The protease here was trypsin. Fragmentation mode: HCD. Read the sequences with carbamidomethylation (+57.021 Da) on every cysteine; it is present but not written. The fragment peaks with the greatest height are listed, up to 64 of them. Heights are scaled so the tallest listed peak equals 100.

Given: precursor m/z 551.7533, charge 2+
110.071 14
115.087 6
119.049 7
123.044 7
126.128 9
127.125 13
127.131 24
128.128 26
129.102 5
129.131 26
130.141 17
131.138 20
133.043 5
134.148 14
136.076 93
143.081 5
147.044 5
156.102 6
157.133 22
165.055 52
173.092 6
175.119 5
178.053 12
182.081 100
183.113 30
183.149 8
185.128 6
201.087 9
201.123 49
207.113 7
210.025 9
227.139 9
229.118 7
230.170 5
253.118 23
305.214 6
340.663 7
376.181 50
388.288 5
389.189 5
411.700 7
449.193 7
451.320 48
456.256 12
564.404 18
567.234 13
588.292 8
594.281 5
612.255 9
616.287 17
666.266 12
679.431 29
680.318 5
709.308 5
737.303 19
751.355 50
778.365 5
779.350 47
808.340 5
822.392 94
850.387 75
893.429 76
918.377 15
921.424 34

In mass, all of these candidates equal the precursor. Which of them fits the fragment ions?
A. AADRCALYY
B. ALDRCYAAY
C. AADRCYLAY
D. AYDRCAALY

Candidate B.

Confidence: high
Interpreted peaks: 182.081 y1 | 253.118 y2 | 918.377 y7 | 185.128 b2 | 456.256 b4 | 616.287 b5 | 779.350 b6 | 850.387 b7 | 921.424 b8 | 157.133 a2 | 588.292 a5 | 751.355 a6 | 822.392 a7 | 893.429 a8 | 133.043 immonium C(cam) | 136.076 immonium Y